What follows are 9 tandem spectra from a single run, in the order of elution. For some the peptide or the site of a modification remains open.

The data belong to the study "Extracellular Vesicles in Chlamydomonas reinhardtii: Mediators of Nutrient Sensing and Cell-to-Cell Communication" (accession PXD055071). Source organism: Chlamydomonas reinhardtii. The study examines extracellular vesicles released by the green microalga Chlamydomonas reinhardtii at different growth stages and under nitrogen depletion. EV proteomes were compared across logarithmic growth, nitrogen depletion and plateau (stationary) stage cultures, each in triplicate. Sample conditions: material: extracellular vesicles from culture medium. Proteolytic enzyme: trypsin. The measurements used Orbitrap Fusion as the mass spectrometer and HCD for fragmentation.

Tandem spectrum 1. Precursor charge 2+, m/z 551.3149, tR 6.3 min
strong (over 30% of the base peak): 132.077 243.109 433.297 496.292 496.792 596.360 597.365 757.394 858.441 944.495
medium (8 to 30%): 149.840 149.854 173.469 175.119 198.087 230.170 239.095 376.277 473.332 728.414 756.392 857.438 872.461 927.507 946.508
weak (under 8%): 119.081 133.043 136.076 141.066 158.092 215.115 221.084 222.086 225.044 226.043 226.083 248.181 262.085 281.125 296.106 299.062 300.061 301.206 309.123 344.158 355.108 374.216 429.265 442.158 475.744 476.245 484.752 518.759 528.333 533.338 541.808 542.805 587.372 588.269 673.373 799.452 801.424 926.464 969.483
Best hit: [TMT6plex]-AQVAEAQR
Assignment confidence: 65%
Close rivals: -
Peak labels: 158.092: y1-17, 175.119: y1, 230.170: intact tag, 301.206: b1, 374.216: y3, 429.265: b2, 528.333: b3, 542.805: p-17^2, 673.373: y6, 728.414: b5, 799.452: b6, 801.424: y7, 927.507: b7

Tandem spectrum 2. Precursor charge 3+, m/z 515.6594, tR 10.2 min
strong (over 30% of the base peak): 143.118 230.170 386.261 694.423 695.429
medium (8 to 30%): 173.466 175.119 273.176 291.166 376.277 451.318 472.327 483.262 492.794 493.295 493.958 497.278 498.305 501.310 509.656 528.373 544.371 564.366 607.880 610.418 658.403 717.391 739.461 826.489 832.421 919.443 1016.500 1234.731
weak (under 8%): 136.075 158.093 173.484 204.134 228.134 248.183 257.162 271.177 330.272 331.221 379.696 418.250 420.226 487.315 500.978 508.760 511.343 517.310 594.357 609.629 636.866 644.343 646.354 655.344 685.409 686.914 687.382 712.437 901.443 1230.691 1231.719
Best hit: [TMT6plex]-TSPEK[TMT6plex]PAK[TMT6plex]
Assignment confidence: 65%
Close rivals: -
Peak labels: 230.170: intact tag, 331.221: b1, 376.277: y1, 418.250: b2, 451.318: y4^2, 487.315: a3, 492.794: b5-17^2, 493.295: b5-17^2 isotope, 501.310: b5^2, 509.656: p-18^3, 544.371: y3, 564.366: y6^2, 607.880: y7^2, 644.343: b4

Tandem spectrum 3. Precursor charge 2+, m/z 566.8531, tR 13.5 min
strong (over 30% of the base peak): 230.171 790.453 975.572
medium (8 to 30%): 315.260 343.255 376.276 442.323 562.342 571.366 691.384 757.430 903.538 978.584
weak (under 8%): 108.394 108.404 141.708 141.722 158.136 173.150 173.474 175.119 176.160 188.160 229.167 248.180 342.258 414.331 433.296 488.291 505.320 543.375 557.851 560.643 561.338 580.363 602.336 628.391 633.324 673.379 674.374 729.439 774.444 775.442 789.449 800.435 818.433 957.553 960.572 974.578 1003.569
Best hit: no confident match

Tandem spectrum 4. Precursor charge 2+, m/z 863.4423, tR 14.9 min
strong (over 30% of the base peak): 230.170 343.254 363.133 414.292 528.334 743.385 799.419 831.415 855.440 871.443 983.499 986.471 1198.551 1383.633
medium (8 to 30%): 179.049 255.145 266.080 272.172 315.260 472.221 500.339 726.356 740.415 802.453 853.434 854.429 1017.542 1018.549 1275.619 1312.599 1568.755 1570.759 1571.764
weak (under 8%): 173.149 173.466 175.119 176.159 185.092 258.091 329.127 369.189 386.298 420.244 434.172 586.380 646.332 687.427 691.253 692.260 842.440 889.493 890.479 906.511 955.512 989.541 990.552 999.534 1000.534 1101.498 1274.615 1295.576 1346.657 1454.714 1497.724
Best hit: [TMT6plex]-LANPGRDGSDGAGGPR
Assignment confidence: 35%
Close rivals: -
Peak labels: 175.119: y1, 230.170: intact tag, 255.145: y2-17, 272.172: y2, 315.260: a1, 343.254: b1, 369.189: y4-17, 386.298: a2, 414.292: b2, 500.339: a3, 528.334: b3, 854.429: p-18^2, 1101.498: y12, 1198.551: y13, 1295.576: y14-17, 1312.599: y14, 1383.633: y15, 1454.714: b14

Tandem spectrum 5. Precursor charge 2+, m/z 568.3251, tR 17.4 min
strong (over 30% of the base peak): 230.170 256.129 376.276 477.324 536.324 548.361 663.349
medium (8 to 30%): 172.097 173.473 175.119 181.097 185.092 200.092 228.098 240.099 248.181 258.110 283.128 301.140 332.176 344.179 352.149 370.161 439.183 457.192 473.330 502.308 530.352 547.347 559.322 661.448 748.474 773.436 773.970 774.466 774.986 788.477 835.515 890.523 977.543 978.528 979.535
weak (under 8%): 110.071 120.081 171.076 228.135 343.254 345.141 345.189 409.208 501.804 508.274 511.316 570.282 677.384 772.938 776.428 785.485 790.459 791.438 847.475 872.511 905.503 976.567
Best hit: no peptide assigned

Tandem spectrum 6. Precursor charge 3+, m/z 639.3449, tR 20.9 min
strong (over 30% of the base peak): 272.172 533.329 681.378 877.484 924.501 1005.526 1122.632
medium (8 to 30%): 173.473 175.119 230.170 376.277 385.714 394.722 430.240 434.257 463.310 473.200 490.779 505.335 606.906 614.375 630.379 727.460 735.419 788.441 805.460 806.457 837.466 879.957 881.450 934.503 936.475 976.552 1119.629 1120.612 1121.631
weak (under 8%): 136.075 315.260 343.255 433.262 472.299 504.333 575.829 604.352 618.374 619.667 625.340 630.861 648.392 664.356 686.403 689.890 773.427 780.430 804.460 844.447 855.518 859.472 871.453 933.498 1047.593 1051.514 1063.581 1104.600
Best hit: [TMT6plex]-K[TMT6plex]YDDAVEVTFDR
Assignment confidence: 50%
Close rivals: -
Peak labels: 136.075: Y immonium, 175.119: y1, 230.170: intact tag, 433.262: b3^2, 490.779: b4^2, 575.829: b6^2, 681.378: b8-17^2, 689.890: b8^2, 871.453: b11^2, 936.475: y8, 1051.514: y9
Further peaks fit a co-eluting peptide: [TMT6plex]-IEWNAGK[TMT6plex], charge 2, m/z 638.38; its peaks: 376.277: y1, 472.299: b2, 504.333: y3, 618.374: y4, 804.460: y5, 933.498: y6

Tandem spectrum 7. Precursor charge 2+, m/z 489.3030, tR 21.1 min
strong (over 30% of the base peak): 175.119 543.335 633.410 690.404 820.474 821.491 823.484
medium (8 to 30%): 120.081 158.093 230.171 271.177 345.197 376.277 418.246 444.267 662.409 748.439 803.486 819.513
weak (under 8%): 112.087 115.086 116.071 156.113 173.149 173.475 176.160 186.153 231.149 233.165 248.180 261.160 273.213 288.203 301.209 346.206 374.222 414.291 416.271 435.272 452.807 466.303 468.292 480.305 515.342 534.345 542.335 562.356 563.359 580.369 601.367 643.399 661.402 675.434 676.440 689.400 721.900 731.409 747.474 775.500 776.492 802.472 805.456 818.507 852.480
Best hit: none found

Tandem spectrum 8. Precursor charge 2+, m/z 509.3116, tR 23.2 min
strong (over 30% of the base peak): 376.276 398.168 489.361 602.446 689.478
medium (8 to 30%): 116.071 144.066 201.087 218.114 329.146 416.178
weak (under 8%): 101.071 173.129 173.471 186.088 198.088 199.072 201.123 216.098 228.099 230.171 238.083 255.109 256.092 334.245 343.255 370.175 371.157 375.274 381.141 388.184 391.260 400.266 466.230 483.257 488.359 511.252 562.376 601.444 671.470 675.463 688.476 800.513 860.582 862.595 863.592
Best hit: unidentified

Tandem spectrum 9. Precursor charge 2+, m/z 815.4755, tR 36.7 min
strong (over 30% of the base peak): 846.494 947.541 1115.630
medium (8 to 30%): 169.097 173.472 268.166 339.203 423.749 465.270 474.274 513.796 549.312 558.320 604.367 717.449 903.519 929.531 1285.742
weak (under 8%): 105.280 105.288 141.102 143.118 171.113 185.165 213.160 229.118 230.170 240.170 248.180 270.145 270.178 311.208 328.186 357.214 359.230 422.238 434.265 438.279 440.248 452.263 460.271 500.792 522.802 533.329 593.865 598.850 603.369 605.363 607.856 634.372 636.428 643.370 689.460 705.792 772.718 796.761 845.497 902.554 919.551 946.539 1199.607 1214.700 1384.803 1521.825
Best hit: none found